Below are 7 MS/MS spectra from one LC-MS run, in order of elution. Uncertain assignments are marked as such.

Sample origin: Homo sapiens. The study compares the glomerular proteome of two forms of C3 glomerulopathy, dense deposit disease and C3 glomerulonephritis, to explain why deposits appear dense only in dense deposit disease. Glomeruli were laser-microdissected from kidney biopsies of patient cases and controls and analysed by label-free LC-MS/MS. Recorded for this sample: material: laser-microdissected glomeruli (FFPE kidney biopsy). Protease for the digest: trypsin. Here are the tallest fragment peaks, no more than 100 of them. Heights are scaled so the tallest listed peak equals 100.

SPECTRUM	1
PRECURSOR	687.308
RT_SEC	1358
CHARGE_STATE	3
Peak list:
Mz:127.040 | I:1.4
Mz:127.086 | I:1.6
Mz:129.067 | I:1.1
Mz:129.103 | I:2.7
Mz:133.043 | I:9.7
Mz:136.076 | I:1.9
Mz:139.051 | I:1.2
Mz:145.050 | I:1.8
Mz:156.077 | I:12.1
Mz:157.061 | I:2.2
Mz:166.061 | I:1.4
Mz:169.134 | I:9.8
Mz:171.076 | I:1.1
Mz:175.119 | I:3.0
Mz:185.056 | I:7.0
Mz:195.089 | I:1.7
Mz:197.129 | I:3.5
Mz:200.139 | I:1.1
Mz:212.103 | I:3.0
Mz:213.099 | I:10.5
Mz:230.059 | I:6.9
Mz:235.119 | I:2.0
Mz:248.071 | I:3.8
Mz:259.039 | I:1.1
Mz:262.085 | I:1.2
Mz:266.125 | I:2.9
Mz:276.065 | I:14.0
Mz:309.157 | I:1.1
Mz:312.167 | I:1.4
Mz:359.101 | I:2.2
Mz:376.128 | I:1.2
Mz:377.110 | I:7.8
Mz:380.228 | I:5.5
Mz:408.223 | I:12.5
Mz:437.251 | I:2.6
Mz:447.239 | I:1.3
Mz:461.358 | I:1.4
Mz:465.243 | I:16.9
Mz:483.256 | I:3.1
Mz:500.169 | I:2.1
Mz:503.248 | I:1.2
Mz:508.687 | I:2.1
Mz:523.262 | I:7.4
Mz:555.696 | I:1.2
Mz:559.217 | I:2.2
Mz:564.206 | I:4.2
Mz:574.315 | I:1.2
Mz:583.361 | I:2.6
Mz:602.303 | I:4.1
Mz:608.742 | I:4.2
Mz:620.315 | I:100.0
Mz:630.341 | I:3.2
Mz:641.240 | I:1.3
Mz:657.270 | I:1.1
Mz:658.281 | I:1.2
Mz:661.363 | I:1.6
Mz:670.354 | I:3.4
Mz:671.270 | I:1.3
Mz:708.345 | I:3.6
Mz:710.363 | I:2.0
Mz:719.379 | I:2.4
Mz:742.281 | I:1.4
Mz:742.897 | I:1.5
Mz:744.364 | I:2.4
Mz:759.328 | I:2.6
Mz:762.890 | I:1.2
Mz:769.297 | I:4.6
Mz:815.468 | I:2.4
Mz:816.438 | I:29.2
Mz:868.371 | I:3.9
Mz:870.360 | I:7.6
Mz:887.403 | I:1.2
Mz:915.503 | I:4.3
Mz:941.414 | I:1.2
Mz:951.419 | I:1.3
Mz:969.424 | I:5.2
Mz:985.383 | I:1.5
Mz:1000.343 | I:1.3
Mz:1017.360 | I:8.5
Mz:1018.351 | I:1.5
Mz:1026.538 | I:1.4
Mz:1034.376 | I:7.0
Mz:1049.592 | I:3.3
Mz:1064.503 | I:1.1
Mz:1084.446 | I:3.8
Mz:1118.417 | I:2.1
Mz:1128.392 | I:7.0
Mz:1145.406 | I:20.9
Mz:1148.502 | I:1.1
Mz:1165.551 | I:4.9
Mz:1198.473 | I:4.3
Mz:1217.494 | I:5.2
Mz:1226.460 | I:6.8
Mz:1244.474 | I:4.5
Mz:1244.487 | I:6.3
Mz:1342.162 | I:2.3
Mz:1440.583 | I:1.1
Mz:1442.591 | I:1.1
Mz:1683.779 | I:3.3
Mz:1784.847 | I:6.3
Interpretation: C[Carbamidomethyl]DTC[Carbamidomethyl]SQQHQVPVPGGPVGH
Assignment confidence: near certain
Termini: one end was not made by the enzyme
Assignments:
620.315 → y7+
816.438 → y9+
1145.406 → b9+
465.243 → PGGPVG internal
276.065 → b2+
408.223 → PVPGG internal
156.077 → y1+
213.099 → y2+
169.134 → VP-CO internal
133.043 → a1+
1017.360 → b8+
377.110 → b3+
523.262 → y6+
1128.392 → b9-NH3+
1226.460 → b10-H2O+
1784.847 → y17+
1244.474 → b10+
915.503 → y10+
564.206 → b9-H2O++
248.071 → a2+
197.129 → VP internal
212.103 → PGG internal
266.125 → QH internal
719.379 → y8+
359.101 → b3-H2O+
500.169 → b8-H2O++
710.363 → y14-NH3++
195.089 → y2-H2O+
1026.538 → y11-NH3+
312.167 → y3+
671.270 → b11++
376.128 → C[Carbamidomethyl]SQ internal
262.085 → TC[Carbamidomethyl] internal
1440.583 → b12+
309.157 → PGGP internal

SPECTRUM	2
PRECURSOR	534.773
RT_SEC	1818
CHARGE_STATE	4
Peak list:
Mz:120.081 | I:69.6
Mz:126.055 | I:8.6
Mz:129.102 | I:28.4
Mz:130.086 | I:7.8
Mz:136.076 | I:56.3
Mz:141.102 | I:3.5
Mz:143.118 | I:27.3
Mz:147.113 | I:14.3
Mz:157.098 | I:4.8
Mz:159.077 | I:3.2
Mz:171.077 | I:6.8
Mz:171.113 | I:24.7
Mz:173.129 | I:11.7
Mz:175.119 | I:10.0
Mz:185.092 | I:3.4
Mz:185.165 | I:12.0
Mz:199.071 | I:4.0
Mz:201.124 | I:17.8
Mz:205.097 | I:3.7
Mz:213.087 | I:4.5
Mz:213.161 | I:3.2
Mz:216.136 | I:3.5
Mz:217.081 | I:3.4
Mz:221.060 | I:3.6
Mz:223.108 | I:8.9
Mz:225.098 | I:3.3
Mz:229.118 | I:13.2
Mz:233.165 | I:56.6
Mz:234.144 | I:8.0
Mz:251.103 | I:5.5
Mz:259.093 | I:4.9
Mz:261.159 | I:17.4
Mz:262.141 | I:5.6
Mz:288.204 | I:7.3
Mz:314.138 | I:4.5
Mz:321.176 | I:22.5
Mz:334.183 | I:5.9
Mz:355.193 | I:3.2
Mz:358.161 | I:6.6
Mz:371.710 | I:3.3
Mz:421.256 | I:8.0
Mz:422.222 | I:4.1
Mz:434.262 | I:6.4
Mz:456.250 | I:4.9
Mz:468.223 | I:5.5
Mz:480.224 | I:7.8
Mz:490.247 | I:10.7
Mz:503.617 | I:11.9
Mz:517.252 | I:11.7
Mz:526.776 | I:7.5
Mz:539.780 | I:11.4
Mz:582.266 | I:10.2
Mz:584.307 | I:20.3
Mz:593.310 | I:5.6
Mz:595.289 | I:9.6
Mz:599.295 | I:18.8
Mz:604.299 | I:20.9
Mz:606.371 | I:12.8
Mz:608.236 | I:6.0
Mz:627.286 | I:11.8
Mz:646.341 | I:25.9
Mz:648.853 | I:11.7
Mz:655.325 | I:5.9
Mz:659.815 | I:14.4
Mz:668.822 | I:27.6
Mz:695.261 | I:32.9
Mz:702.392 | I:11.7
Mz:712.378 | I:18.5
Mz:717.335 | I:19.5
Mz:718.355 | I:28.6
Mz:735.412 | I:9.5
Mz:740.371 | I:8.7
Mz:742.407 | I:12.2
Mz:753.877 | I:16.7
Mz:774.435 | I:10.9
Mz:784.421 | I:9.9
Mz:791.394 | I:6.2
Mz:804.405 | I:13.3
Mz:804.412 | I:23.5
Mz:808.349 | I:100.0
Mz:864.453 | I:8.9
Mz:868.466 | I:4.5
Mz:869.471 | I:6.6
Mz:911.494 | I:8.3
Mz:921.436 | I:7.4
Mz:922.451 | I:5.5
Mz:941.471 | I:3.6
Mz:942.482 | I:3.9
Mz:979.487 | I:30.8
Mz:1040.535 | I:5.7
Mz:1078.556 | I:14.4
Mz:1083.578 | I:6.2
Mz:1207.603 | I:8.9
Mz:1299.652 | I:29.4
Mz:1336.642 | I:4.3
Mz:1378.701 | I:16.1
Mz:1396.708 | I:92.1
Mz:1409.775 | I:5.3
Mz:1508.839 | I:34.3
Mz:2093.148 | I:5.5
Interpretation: FNHN[Deamidated]LLPSETAHKPDLSSK
Assignment confidence: toss-up
Alternative assignments: FN[Deamidated]HNLLPSETAHKPDLSSK, long shot
Positional isomers that this scan does not fully resolve.
Assignments (first sequence):
1396.708 → y13+
120.081 → immonium F
1299.652 → y12+
129.102 → y1-H2O+
646.341 → y6+
321.176 → y3+
604.299 → b11-H2O++
599.295 → a5+
712.378 → a6+
1378.701 → y13-H2O+
147.113 → y1+
627.286 → b5+
774.435 → y7+
740.371 → b6+
911.494 → y8+
234.144 → y2+
130.086 → y1-NH3+
434.262 → y4+
1083.578 → y10+
456.250 → y8++
216.136 → y2-H2O+

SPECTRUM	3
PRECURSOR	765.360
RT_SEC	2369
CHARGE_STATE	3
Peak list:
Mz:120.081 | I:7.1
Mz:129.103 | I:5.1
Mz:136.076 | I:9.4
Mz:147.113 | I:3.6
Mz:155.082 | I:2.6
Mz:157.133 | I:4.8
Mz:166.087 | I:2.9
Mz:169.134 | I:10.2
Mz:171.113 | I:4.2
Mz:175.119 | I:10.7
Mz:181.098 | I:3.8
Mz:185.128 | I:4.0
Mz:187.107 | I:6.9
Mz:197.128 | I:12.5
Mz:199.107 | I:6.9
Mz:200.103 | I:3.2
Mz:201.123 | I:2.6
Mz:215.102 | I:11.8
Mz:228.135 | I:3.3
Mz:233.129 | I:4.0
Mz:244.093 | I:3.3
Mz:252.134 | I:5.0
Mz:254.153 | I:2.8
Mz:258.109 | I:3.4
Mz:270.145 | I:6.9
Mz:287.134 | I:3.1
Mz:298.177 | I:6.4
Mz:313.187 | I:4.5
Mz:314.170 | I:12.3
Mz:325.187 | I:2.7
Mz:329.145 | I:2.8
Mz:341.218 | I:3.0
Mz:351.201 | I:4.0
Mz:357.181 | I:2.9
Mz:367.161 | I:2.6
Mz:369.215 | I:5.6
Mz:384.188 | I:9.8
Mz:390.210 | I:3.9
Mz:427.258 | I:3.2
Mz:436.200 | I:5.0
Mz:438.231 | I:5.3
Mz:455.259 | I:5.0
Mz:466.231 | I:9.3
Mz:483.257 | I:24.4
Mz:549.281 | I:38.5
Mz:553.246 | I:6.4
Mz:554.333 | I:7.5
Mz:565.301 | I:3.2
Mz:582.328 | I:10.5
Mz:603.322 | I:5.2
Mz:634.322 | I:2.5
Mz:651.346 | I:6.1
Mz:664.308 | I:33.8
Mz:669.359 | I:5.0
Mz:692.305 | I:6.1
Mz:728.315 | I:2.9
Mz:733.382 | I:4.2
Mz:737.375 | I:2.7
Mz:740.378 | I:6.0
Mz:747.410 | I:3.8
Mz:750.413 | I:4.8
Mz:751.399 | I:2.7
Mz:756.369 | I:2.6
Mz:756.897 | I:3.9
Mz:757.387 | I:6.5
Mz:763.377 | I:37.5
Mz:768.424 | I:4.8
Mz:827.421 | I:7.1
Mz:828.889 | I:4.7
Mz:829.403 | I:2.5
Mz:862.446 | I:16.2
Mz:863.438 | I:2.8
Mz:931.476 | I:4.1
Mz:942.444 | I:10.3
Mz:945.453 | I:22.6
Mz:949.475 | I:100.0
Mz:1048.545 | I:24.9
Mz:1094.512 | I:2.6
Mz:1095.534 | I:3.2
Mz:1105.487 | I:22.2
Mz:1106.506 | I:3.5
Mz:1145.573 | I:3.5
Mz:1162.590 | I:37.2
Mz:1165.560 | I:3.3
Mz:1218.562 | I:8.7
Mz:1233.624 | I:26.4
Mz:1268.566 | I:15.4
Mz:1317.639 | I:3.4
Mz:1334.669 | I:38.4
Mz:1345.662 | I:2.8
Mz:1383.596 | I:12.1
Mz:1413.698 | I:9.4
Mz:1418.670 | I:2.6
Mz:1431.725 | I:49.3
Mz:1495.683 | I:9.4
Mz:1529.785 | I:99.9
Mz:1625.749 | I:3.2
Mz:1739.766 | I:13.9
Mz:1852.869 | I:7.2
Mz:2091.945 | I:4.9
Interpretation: IAQELNELDYYDSHNVNTR
Assignment confidence: near certain
Termini: one end was not made by the enzyme
Assignments:
1105.487 → y9+
1268.566 → y10+
1739.766 → y14+
1383.596 → y11+
175.119 → y1+
942.444 → y8+
136.076 → immonium Y
1852.869 → y15+
827.421 → y7+
553.246 → y9++
651.346 → b6-H2O+
692.305 → y11++
740.378 → y6+
603.322 → y5+
669.359 → b6+
2091.945 → y17-H2O+
157.133 → a2+
313.187 → b3+
185.128 → b2+
390.210 → y3+
1625.749 → y13+

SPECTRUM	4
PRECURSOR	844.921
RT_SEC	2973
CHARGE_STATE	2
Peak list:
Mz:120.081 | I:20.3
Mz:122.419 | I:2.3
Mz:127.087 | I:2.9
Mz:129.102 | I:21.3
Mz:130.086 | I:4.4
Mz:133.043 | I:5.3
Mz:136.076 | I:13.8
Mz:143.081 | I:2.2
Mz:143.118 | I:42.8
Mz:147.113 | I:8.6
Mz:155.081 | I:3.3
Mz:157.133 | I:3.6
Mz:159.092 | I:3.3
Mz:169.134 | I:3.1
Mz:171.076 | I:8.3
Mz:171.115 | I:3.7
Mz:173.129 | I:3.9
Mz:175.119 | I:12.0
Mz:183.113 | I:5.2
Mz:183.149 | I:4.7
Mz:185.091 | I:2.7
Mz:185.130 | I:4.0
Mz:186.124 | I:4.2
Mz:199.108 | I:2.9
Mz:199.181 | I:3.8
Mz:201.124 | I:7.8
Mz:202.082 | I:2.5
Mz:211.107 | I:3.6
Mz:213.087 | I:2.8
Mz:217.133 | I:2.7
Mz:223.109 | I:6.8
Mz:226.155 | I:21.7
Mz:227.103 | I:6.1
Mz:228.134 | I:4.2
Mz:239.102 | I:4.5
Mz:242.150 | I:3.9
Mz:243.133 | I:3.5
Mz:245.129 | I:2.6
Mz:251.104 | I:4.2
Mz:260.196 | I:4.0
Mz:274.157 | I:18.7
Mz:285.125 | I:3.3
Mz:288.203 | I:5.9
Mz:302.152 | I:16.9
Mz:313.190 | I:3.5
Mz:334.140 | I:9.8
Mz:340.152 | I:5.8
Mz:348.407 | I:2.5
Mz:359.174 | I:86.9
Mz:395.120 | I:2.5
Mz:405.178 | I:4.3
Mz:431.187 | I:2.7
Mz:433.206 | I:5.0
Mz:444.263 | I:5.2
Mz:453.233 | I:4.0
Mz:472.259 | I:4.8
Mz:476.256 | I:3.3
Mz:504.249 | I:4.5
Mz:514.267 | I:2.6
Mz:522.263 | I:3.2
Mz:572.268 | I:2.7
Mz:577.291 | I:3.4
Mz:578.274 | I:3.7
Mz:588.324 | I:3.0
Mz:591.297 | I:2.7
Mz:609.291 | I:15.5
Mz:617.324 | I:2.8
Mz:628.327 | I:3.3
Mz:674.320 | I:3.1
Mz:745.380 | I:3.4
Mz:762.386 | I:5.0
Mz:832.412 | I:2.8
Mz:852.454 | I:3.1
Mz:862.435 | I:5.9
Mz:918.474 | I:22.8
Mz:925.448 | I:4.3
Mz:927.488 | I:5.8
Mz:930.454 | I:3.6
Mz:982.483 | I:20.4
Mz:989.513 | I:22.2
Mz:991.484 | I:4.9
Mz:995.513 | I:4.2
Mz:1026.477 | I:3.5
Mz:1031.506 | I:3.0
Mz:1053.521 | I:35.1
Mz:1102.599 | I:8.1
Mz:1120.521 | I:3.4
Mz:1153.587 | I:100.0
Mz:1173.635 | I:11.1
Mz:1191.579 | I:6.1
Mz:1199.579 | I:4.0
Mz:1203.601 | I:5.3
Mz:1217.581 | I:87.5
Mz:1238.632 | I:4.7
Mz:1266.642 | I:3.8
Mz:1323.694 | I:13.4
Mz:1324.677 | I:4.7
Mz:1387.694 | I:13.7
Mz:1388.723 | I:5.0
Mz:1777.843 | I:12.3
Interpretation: [Carbamidomethyl]-IMGIPEEEQM[Oxidation]GLLR
Assignment confidence: very likely
Assignments:
1153.587 → y10-CH4SO+
1217.581 → y10+
359.174 → b3+
143.118 → a1+
274.157 → a2+
302.152 → b2+
609.291 → y10++
1387.694 → y12+
1323.694 → y12-CH4SO+
175.119 → y1+
862.435 → y7+
288.203 → y2+
927.488 → y8-CH4SO+
444.263 → a4+
991.484 → y8+
472.259 → b4+
1199.579 → y10-H2O+
171.115 → b1+
577.291 → y10-CH4SO++
1120.521 → y9+
588.324 → y5-NH3+

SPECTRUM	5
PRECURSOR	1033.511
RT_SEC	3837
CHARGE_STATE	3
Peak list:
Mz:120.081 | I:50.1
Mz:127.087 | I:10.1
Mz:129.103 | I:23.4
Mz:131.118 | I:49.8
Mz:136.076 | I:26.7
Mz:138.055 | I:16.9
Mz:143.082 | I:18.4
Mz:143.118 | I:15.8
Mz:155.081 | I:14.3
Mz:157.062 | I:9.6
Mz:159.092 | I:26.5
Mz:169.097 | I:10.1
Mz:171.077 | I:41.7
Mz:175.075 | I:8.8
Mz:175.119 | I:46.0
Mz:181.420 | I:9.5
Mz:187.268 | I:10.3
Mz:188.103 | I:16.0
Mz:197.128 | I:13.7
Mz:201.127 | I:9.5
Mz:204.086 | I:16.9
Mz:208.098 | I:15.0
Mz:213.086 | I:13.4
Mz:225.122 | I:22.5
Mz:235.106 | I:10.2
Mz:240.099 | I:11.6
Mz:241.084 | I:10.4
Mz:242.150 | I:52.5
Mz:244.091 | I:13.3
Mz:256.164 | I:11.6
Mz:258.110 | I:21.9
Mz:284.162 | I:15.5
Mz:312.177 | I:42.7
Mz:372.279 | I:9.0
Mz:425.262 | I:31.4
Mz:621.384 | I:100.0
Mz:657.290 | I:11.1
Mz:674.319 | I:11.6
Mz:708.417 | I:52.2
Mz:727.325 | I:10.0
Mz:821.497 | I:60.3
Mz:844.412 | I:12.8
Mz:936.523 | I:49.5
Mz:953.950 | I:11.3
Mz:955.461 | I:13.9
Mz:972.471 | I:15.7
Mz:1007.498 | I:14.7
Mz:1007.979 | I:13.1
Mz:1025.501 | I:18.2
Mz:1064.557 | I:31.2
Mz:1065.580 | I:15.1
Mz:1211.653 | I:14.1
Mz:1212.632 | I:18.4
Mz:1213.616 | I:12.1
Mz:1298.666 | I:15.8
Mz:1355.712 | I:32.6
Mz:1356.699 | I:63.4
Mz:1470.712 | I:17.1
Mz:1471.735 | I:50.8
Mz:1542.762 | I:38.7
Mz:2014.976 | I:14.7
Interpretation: LQETSNWLLSQQQADGSFQ[Deamidated]DLSPVIHR
Assignment confidence: very likely
Assignments:
621.384 → y5+
1356.699 → y12+
821.497 → y7+
242.150 → b2+
708.417 → y6+
1471.735 → y13+
120.081 → immonium F
936.523 → y8+
175.119 → y1+
312.177 → y2+
1542.762 → y14+
425.262 → y3+
159.092 → immonium W
225.122 → b2-NH3+
258.110 → QE internal
1212.632 → y10+
972.471 → b8+
284.162 → SPV internal
1065.580 → y9+
1007.498 → y18++
955.461 → b8-NH3+
197.128 → PV internal
1213.616 → y21++
240.099 → QE-H2O internal
235.106 → SF internal

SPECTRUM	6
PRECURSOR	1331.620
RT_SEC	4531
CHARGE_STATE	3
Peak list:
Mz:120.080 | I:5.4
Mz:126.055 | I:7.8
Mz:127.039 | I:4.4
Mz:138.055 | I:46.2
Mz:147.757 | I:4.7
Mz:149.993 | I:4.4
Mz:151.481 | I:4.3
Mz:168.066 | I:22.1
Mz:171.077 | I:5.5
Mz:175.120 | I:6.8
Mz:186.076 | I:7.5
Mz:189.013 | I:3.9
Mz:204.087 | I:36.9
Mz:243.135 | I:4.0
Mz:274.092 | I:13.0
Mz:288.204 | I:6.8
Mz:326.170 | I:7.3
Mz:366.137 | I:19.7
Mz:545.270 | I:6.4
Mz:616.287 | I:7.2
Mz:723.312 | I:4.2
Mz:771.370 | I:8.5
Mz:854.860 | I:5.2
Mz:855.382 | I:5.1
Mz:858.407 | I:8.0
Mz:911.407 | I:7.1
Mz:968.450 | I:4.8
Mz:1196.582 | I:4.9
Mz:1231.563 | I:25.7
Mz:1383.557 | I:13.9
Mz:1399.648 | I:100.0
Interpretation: LHDN[Deamidated]QNGWSGDSAPVELILSDETLPAPEFSPEPESGR as its M+1 isotope
Assignment confidence: likely
Alternative assignments: LHDNQ[Deamidated]NGWSGDSAPVELILSDETLPAPEFSPEPESGR as its M+1 isotope, long shot
Assignments (first sequence):
1399.648 → y13+
1231.563 → y11+
1383.557 → b13+
771.370 → y7+
858.407 → y8+
326.170 → PVE internal
616.287 → y11++
911.407 → b17++
175.120 → y1+
545.270 → y5+
120.080 → immonium F
854.860 → b16++
723.312 → b6+
243.135 → EL internal

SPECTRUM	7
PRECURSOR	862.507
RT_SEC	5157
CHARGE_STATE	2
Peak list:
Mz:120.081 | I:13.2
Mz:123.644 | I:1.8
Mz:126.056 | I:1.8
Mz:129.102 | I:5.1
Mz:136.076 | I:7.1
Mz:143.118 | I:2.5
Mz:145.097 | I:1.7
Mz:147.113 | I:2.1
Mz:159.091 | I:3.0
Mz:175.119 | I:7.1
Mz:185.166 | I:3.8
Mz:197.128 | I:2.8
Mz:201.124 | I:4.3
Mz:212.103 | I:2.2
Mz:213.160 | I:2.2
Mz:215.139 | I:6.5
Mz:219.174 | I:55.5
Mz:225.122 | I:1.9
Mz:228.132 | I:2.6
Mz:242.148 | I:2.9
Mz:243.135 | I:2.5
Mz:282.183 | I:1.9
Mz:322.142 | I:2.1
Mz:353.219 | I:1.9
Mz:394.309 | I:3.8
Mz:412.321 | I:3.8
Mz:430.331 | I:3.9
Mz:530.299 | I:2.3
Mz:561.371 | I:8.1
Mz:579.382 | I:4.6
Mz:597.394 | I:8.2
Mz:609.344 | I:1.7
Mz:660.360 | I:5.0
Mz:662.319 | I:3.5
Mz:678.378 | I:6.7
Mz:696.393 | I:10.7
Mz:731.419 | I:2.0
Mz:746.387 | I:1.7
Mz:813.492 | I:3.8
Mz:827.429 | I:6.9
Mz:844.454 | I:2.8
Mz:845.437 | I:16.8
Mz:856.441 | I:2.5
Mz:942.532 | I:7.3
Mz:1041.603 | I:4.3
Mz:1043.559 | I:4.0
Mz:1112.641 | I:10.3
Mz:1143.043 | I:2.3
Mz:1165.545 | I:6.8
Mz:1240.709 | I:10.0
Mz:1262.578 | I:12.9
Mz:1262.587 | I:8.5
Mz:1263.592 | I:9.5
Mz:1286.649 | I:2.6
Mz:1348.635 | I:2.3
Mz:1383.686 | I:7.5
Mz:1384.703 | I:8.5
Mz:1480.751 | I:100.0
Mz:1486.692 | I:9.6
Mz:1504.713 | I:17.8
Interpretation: VLSALQAVQ[Deamidated]GLLVAQGR
Assignment confidence: very likely
Assignments:
1112.641 → y11+
1240.709 → y12+
942.532 → y9+
175.119 → y1+
1041.603 → y10+
185.166 → a2+
813.492 → y8+
530.299 → y5+
213.160 → b2+
282.183 → b3-H2O+
353.219 → b4-H2O+